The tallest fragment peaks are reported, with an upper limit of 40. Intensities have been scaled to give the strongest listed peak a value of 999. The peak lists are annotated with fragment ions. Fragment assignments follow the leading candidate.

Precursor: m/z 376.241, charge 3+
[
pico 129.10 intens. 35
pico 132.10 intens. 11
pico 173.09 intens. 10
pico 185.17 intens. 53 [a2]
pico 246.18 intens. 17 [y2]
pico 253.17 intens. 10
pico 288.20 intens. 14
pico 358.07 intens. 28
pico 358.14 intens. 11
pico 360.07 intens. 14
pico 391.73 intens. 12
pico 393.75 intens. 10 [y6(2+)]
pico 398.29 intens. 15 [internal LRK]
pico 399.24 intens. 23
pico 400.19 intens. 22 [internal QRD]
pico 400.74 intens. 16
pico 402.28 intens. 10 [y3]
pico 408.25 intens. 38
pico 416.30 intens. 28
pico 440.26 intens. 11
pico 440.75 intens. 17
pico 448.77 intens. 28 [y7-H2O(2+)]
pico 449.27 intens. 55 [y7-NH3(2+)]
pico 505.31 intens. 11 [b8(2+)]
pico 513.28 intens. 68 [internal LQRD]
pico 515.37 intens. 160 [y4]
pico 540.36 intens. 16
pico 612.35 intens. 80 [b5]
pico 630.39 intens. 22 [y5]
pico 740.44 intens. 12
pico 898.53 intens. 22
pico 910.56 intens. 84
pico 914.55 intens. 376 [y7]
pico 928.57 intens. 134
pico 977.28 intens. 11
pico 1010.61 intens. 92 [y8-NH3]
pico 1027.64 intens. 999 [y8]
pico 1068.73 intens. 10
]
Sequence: VLQRDLRKV [99%]
Mods: none
Chemical formula: C49H91N17O13
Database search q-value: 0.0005
Organism: Homo sapiens
Precursor neutral mass: 1125.701 Da

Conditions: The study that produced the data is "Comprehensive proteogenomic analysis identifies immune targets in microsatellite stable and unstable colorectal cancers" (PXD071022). The sample was obtained from Homo sapiens. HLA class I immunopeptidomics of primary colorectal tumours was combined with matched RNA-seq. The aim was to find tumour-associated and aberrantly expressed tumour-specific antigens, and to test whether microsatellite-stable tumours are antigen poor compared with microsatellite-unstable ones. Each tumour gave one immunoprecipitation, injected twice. Conditions of this sample: material: primary tumor tissue (colon); clinical group: colorectal adenocarcinoma; extract: HLA class I peptides (W6/32 immunoprecipitation). The workflow contained no protease digestion step. Instrument: Orbitrap Ascend.